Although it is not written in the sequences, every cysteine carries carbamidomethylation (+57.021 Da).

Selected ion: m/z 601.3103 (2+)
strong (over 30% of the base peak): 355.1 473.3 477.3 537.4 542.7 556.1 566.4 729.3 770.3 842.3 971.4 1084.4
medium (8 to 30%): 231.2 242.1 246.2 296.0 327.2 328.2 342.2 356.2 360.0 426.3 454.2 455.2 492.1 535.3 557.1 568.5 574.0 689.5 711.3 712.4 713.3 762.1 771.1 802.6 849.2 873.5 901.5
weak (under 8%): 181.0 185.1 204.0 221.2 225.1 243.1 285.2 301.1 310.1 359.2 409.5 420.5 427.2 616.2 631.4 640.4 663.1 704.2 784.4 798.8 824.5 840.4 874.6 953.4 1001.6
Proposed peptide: GDGAPM(+15.99)AIIELV (high)
Modifications: oxidation on M6; Calculated monoisotopic mass: 1200.6060 Da; Matched intensity: 31%; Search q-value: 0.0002; Source protein: Large ribosomal subunit protein bL17 (rplQ, P20277); Organism: Bacillus subtilis; Measured neutral mass: 1200.606 Da
Peak annotations: b8 at 729.3; b9 at 842.3; y4 at 473.3; b10 at 971.4; b11 at 1084.4; y8 at 901.5; y3-H2O at 342.2; b8-H2O at 711.3; y2 at 231.2; b7 at 616.2; b4 at 301.1; b10-H2O at 953.4

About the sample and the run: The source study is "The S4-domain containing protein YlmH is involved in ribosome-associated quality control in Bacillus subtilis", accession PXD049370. The sample comes from Bacillus subtilis subsp. subtilis str. 168. The sample: strain: 168; material: cells; medium: LB; extract: anti-FLAG affinity pull-down, in-gel tryptic digest. The enzyme used for digestion was trypsin. The spectra were recorded on Q Exactive Plus. MS2 resolution: low (0.5 m/z tolerance).